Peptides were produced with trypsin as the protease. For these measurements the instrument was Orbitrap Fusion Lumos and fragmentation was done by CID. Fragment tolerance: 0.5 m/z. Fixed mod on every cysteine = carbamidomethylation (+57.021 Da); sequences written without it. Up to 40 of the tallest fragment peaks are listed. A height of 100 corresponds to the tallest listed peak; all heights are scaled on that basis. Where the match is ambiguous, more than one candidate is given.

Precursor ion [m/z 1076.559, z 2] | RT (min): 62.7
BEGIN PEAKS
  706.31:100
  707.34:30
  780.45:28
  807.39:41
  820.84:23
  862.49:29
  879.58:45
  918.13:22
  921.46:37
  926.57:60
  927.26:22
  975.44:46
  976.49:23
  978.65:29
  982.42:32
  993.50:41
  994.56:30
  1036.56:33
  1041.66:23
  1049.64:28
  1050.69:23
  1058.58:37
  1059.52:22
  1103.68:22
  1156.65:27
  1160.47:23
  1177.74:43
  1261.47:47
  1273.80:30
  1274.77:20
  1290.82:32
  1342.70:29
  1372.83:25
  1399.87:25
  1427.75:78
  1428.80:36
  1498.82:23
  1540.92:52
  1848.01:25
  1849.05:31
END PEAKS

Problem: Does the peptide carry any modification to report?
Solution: None.

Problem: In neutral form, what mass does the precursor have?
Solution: 2151.103 Da. Working: subtract the proton mass 1.00728 from the m/z, then multiply by 2.

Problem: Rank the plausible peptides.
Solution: TAQPDVLHLQAVVCSLDGTK
Conf.: 99%
Close rivals: none

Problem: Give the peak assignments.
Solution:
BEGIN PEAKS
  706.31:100 [none]
  707.34:30 [none]
  780.45:28 [y7]
  807.39:41 [none]
  820.84:23 [y15++]
  862.49:29 [b8]
  879.58:45 [y8]
  918.13:22 [none]
  921.46:37 [none]
  926.57:60 [y17++]
  927.26:22 [none]
  975.44:46 [b9]
  976.49:23 [b9 13C]
  978.65:29 [y9]
  982.42:32 [none]
  993.50:41 [none]
  994.56:30 [none]
  1036.56:33 [none]
  1041.66:23 [none]
  1049.64:28 [y10]
  1050.69:23 [y10 13C]
  1058.58:37 [none]
  1059.52:22 [none]
  1103.68:22 [b10]
  1156.65:27 [b11-H2O]
  1160.47:23 [none]
  1177.74:43 [y11]
  1261.47:47 [none]
  1273.80:30 [b12]
  1274.77:20 [b12 13C]
  1290.82:32 [y12]
  1342.70:29 [none]
  1372.83:25 [b13]
  1399.87:25 [none]
  1427.75:78 [y13]
  1428.80:36 [y13 13C]
  1498.82:23 [none]
  1540.92:52 [y14]
  1848.01:25 [b17]
  1849.05:31 [b17 13C]
END PEAKS